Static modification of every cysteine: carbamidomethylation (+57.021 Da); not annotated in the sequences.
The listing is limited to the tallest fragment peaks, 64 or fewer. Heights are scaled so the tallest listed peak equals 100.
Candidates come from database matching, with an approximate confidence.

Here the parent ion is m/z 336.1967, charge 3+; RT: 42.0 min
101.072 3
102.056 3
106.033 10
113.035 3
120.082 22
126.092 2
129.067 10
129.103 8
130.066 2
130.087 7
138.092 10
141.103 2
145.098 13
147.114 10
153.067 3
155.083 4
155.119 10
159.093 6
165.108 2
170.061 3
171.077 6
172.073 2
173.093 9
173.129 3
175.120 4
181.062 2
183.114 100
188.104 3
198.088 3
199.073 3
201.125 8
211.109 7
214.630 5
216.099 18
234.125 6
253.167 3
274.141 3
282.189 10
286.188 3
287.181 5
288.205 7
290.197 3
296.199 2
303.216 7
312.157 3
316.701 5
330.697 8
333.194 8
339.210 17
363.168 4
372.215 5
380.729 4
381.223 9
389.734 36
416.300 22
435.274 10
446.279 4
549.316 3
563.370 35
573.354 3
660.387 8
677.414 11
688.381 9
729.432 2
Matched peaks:
147.114	y1 +K
303.216	y2 +R
416.300	y3 +L
563.370	y4 +F
282.189	y4^2
677.414	y5 +N
339.210	y5^2
389.734	y6^2 +T
129.103	y1-H2O
130.087	y1-NH3
286.188	y2-NH3
660.387	y5-NH3
330.697	y5-NH3^2
380.729	y6-H2O^2
381.223	y6-NH3^2
211.109	b2-H2O
312.157	b3-H2O
102.056	a1
201.125	a2
188.104	internal-TN-CO
198.088	internal-TN-H2O
216.099	internal-TN
363.168	internal-TNF
120.082	imm(F)
Match: EVTNFLRK, probability 99%
PTMs: none
Precursor error: +7.5 ppm
Bond coverage: 6 of 7
Taxon: Homo sapiens
Neutral mass: 1005.568 Da
Stretches of unproven order: E1-V2

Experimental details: Taxon: Homo sapiens. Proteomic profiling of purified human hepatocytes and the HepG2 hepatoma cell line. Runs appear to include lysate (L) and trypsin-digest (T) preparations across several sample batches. Experimental condition: method: Q Exactive, LC-MS/MS. Cleavage enzyme: trypsin. How were the ions fragmented? By HCD.